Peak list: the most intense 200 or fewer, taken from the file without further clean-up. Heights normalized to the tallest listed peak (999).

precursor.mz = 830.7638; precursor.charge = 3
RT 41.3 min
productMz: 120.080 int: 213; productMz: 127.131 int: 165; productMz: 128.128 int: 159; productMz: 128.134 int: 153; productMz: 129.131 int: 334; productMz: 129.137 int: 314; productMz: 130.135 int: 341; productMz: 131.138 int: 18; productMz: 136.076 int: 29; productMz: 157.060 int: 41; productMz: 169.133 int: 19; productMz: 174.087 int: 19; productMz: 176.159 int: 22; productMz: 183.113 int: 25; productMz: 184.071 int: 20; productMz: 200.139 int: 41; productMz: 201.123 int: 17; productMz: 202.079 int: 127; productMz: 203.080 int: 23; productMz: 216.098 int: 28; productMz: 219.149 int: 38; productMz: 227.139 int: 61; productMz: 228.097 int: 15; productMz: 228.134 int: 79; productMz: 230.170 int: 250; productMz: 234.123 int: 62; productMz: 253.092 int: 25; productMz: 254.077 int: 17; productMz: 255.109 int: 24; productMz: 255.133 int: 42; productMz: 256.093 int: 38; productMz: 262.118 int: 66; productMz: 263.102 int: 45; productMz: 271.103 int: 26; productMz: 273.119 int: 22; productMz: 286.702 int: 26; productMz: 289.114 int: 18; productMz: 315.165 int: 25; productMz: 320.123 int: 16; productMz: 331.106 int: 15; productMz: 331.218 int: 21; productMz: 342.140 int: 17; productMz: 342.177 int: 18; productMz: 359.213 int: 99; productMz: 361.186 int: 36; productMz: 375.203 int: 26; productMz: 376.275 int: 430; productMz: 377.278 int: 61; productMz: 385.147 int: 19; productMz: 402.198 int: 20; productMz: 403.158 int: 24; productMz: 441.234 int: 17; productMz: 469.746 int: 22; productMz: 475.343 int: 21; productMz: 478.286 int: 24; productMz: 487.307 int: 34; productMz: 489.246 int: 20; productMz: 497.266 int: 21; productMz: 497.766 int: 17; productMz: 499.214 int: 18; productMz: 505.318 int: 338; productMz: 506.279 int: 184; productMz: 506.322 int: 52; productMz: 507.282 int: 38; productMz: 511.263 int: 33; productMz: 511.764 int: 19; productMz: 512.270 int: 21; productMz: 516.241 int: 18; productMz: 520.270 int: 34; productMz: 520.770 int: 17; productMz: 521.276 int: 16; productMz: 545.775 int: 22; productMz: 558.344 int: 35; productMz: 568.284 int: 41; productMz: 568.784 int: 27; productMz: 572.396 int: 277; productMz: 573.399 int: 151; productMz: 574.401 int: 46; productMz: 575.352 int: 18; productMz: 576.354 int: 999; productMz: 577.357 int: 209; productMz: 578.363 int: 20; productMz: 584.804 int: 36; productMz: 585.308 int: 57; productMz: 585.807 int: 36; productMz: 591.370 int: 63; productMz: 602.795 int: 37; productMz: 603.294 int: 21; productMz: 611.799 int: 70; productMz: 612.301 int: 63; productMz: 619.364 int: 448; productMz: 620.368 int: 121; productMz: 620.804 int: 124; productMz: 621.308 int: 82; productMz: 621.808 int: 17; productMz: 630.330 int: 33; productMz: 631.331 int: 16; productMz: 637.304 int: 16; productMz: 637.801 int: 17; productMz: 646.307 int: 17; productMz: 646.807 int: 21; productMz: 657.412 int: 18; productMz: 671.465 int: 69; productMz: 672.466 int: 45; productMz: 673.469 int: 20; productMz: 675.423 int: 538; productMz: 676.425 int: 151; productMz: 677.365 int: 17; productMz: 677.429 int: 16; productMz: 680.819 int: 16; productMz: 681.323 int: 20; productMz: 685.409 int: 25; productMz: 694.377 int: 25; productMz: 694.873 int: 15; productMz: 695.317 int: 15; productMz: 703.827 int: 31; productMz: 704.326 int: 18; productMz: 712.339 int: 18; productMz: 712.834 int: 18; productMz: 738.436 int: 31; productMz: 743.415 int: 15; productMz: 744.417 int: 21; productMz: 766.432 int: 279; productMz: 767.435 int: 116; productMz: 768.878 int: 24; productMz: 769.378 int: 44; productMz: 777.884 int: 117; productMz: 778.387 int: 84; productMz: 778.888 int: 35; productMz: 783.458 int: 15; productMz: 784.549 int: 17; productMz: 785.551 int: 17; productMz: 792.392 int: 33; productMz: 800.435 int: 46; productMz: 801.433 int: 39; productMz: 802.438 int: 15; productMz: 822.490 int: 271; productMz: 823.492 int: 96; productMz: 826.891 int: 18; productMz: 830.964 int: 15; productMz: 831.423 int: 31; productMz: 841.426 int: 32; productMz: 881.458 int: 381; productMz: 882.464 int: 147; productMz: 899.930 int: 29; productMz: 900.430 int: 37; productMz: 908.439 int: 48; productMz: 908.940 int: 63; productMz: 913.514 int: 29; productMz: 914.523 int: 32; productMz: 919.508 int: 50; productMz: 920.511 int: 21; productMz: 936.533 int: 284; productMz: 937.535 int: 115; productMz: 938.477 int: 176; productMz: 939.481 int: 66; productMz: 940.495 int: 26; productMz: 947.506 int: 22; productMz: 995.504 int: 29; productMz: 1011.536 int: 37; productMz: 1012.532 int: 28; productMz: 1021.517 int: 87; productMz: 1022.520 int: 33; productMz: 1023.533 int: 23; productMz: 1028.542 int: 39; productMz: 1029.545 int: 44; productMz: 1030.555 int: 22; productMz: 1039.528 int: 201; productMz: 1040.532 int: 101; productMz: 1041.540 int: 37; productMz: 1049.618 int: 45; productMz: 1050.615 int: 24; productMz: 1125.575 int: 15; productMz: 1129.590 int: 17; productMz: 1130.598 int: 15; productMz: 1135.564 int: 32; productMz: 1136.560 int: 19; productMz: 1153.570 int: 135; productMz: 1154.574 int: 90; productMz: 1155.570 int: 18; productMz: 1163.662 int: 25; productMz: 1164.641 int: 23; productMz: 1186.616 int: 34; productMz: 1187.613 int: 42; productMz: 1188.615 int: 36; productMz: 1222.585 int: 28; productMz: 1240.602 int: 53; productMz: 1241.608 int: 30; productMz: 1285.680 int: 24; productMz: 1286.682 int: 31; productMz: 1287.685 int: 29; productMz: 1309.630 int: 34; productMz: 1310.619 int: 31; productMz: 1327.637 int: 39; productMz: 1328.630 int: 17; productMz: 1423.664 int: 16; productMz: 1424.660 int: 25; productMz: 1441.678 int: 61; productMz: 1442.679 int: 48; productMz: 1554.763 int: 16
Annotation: 376.275: y1+ +K(tmt), 505.318: y2+ +E, 576.354: y3+ +A, 675.423: y4+ +V, 822.490: y5+ +F, 936.533: y6+ +N, 1049.618: y7+ +L, 1163.662: y8+ +N, 359.213: b1+ +(tmt)-E, 506.279: b2+ +F, 619.364: b3+ +I, 766.432: b4+ +F, 881.458: b5+ +D, 938.477: b6+ +G, 1039.528: b7+ +T, 1153.570: b8+ +N, 1240.602: b9+ +S, 1327.637: b10+ +S, 1441.678: b11+ +N, 1554.763: b12+ +L, 487.307: y2-H2O+, 558.344: y3-H2O+, 657.412: y4-H2O+, 919.508: y6-NH3+, 1021.517: b7-H2O+, 1135.564: b8-H2O+, 1222.585: b9-H2O+, 1309.630: b10-H2O+, 1423.664: b11-H2O+, 1424.660: b11-NH3+, 331.218: a1+, 478.286: a2+, 591.370: a3+, 738.436: a4+, 1011.536: a7+, 1125.575: a8+, 200.139: int NL-CO, 216.098: int TN, 228.134: int NL, 234.123: int NF-CO, 255.109: int GTN-H2O, 262.118: int NF, 263.102: int FD, 271.103: int NSS-H2O, 273.119: int GTN, 289.114: int NSS, 315.165: int SNL, 320.123: int FDG, 342.177: int NLN, 361.186: int NFV, 375.203: int LNF, 402.198: int SSNL, 403.158: int NSSN, 489.246: int NLNF, 120.080: Imm-F, 230.170: whole tag, 127.131: reporter ion, 128.128: reporter ion, 128.134: reporter ion, 129.131: reporter ion, 129.137: reporter ion, 130.135: reporter ion, 131.138: reporter ion, 377.278: y1+ iso1, 506.322: y2+ iso1, 507.282: b2+ iso1, 577.357: y3+ iso1, 578.363: y3+ iso2, 620.368: b3+ iso1, 676.425: y4+ iso1, 677.429: y4+ iso2, 767.435: b4+ iso1, 823.492: y5+ iso1, 882.464: b5+ iso1, 920.511: y6-NH3+ iso1, 937.535: y6+ iso1, 939.481: b6+ iso1, 1012.532: a7+ iso1, 1022.520: b7-H2O+ iso1, 1040.532: b7+ iso1, 1041.540: b7+ iso2, 1050.615: y7+ iso1, 1136.560: b8-H2O+ iso1, 1154.574: b8+ iso1, 1155.570: b8+ iso2, 1241.608: b9+ iso1, 1328.630: b10+ iso1, 1442.679: b11+ iso1
Interpretation: (tmt)-EFIFDGTNSSNLNFVAEK(tmt) (confidence 90%)
Mods: a TMT 6/10/11-plex tag on the N-terminus and a TMT 6/10/11-plex tag on K18; Calculated mass: 2489.2844 Da; Error: -5.9 ppm; Bonds covered: 17 of 17; Protein match: Phosphate ABC transporter substrate-binding protein (EU348_01940, A0A411DHZ2); Neutral mass: 2489.270 Da

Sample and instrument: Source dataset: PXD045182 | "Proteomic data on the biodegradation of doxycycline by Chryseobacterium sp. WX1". This sample is of Chryseobacterium sp. P567 origin. Recorded for this sample: strain: WX1; material: cells; time: 24 h; medium: doxycycline degradation medium. Digested with trypsin. MS instrument: Orbitrap Exploris 480 | fragmentation: HCD.